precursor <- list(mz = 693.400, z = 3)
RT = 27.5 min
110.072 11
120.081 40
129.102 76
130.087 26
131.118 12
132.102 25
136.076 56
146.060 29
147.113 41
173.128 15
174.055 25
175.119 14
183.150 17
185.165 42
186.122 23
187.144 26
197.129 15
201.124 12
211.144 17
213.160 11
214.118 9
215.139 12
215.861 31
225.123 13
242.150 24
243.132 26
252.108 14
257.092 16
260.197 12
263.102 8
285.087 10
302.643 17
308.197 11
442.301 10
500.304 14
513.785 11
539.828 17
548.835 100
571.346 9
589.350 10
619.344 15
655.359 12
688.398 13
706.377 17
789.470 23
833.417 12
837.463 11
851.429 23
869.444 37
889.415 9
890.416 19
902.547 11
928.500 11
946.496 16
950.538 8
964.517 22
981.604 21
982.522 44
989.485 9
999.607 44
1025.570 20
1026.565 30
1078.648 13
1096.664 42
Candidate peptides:
1) KFETLSYLPPLTVESLLK | almost certain
PTMs: none
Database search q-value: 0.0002
Neutral mass: 2077.178 Da
Annotated peaks: imm F = 120.081, y1-H2O+ = 129.102, y1-NH3+ = 130.087, imm Y = 136.076, y1+ = 147.113, int LS-CO = 173.128, int LP-CO = 183.150, y3++ = 187.144, int TL-H2O = 197.129, int LS = 201.124, int LP = 211.144, int TL = 215.139, y2+ = 260.197, int LPP = 308.197, y4-H2O+ = 442.301, y9++ = 500.304, y10-H2O++ = 539.828, y10++ = 548.835, y5-H2O+ = 571.346, y5+ = 589.350, b5+ = 619.344, b6+ = 706.377, y7+ = 789.470, b7-H2O+ = 851.429, b7+ = 869.444, y8+ = 902.547, b8-H2O+ = 964.517, y9-H2O+ = 981.604, b8+ = 982.522, y9+ = 999.607, y10-H2O+ = 1078.648, y10+ = 1096.664

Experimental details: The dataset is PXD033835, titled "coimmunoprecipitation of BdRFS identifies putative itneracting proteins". The sample was prepared from Brachypodium distachyon. The sample: material: leaf; health: healthy; extract: co-immunoprecipitation eluate, in-gel trypsin digest. Proteolytic enzyme: trypsin. Instrument: Q Exactive HF; fragmentation: HCD.